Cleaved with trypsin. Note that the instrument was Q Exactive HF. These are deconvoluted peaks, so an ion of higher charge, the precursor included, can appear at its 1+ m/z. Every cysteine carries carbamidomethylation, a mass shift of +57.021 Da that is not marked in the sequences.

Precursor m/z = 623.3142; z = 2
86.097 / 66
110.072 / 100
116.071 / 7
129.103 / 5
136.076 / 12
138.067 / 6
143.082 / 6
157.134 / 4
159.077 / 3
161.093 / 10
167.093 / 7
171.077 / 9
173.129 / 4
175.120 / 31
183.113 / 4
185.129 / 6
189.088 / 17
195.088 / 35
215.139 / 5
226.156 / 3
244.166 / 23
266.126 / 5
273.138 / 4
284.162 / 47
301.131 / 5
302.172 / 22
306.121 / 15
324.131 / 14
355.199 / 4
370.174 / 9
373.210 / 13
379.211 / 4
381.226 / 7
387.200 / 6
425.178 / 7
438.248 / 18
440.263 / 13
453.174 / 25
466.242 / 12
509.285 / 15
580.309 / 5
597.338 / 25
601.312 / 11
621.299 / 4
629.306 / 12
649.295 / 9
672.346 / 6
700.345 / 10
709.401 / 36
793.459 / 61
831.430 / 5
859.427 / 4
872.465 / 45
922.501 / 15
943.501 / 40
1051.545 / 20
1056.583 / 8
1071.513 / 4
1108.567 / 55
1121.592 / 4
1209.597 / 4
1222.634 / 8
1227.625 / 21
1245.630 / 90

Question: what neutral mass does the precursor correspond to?
That works out to 1244.614 Da: (m/z − 1.00728) × 2.

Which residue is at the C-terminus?
Arginine [R].

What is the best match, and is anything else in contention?
HGEEPVPLPDR - almost certain

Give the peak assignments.
y(1) +R at 175.120, y(3) +PD at 387.200, y(5) +PL at 597.338, y(7) +PV at 793.459, y(8) +E at 922.501, y(9) +E at 1051.545, y(10) +G at 1108.567, b(2) +HG at 195.088, b(3) +E at 324.131, b(4) +E at 453.174, b(6) +PV at 649.295, b(8) +PL at 859.427, b(10) +PD at 1071.513, y(3)-NH3 at 370.174, y(5)-NH3 at 580.309, b(3)-H2O at 306.121, a(2) at 167.093, a(4) at 425.178, a(6) at 621.299, precursor at 1245.630, L/I immonium at 86.097, H immonium at 110.072

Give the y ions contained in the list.
y1, y3, y5, y7, y8, y9 and y10.

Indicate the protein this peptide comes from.
Alanine racemase (SRIMR7_19595, A0ABY3Z3F9), residues 81 to 91.

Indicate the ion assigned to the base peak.
At m/z 110.072 the ion is H immonium, which denotes the immonium ion of histidine.